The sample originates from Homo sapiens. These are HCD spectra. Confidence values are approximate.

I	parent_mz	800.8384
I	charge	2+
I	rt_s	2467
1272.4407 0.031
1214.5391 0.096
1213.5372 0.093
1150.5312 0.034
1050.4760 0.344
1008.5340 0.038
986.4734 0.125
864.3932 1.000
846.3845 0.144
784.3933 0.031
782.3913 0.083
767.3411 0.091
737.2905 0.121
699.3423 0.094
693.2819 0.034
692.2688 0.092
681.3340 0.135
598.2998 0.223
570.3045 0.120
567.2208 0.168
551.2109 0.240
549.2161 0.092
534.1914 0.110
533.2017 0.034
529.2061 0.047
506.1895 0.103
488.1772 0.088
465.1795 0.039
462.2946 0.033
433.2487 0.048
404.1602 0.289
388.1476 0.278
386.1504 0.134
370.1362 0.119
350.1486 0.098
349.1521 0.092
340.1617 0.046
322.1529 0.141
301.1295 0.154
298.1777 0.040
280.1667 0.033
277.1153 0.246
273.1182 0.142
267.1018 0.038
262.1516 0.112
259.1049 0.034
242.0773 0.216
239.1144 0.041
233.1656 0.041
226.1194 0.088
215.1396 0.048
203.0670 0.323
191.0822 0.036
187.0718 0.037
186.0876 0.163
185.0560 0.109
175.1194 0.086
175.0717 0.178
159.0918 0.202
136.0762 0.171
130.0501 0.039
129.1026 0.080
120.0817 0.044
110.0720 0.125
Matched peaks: 110.0720 imm(H) | 136.0762 imm(Y) | 159.0918 imm(W) | 175.0717 a2 | 185.0560 b2-H2O | 186.0876 int GQ | 203.0670 b2 | 239.1144 int HT | 242.0773 b3-H2O | 267.1018 y2 | 273.1182 int SGQ | 280.1667 int PSI-H2O | 298.1777 int PSI | 301.1295 int YH | 322.1529 int YW-CO | 340.1617 y3-CH4SO | 349.1521 int GQY | 350.1486 int YW | 370.1362 b4-H2O | 386.1504 y3-H2O | 388.1476 b4 | 404.1602 y3 | 533.2017 b5-H2O | 549.2161 y4-H2O | 551.2109 b5 | 567.2208 y4 | 598.2998 int PSIYH | 737.2905 b6 | 767.3411 y6 | 846.3845 y7-H2O | 864.3932 y7 | 986.4734 y8-CH4SO | 1050.4760 y8 | 1213.5372 y9 | 1214.5391 y9 isotope
Matches:
1. DSGQYWPSIYHTM[+15.9949] (secure)
Monoisotopic mass: 1599.6664 Da
Precursor error: -2.6 ppm
Explained intensity: 74%
Backbone bonds with an ion: 8 of 12